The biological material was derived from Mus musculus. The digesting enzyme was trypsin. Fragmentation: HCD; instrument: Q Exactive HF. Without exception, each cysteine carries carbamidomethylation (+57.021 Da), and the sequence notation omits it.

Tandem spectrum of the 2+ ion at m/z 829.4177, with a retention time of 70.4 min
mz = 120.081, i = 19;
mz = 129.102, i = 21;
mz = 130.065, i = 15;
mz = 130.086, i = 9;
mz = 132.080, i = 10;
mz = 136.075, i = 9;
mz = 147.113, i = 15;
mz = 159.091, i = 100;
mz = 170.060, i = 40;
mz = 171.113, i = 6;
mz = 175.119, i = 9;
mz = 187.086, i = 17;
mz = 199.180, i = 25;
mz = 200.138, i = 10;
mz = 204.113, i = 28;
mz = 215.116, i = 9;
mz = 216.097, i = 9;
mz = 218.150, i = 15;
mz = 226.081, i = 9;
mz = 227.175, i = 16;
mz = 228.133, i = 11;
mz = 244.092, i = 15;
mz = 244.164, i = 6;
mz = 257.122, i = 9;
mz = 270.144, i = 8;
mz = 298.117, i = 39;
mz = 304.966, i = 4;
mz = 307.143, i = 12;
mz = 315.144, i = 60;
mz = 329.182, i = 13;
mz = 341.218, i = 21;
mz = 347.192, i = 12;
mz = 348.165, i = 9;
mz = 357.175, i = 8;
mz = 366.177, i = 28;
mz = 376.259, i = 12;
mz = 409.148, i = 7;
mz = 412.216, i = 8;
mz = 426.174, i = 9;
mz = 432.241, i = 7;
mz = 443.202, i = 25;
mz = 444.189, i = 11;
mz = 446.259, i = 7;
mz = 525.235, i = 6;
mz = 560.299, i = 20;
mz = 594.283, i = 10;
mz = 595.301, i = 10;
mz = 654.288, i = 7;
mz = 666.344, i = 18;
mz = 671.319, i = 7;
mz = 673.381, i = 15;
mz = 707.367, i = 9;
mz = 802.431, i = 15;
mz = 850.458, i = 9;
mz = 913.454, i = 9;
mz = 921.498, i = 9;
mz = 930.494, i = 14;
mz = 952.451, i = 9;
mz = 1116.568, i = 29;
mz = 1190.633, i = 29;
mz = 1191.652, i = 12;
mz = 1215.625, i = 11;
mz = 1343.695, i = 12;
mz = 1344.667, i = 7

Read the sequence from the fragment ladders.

The precursor appears at m/z 829.4177 with charge 2+; its neutral mass is 1656.821 Da.

The y series is read from the C-terminus and starts from water plus a proton (19.018):
y1 147.113: +128.095 = K
y2 218.150: +71.037 = A
y3 347.192: +129.042 = E
y4 446.259: +99.067 = V
y5 560.299: +114.040 = N
y6 673.381: +113.082 = L/I
y7 802.431: +129.050 = E
y8 930.494: +128.063 = Q
y9 1116.568: +186.074 = W
y10 1215.625: +99.057 = V
y11 1343.695: +128.070 = Q
How far from the last y ion to MH+? 314.13 = maybe Q + W; order not shown

b ladder, read from the N-terminal end, beginning with a proton (1.007):
b2 315.144: +314.137 = maybe Q + W; order not shown
b3 443.202: +128.058 = Q

What the steps support is [gap 314.137]QVWQELNVEAK; they leave the rest open. Each L may be isoleucine.

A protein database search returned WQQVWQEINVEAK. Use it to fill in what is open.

WQ accounts for the 314.137 gap (calc. 314.138).
Total: 1656.826 Da calculated, 1656.821 Da from the precursor.

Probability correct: 0.99
Matched peaks: 159.091 = imm(W), 315.144 = b2+, 298.117 = b2-NH3+, 1116.568 = y9+, 443.202 = b3+, 129.102 = y1-H2O+, 560.299 = y5+, 218.150 = y2+, 802.431 = y7+, 673.381 = y6+, 147.113 = y1+, 930.494 = y8+, 329.182 = y3-H2O+, 347.192 = y3+, 1343.695 = y11+, 228.133 = int QV, 1215.625 = y10+, 444.189 = int WQE, 200.138 = y2-H2O+, 257.122 = int QQ, 426.174 = b3-NH3+, 913.454 = y8-NH3+, 130.086 = y1-NH3+, 357.175 = int EIN, 446.259 = y4+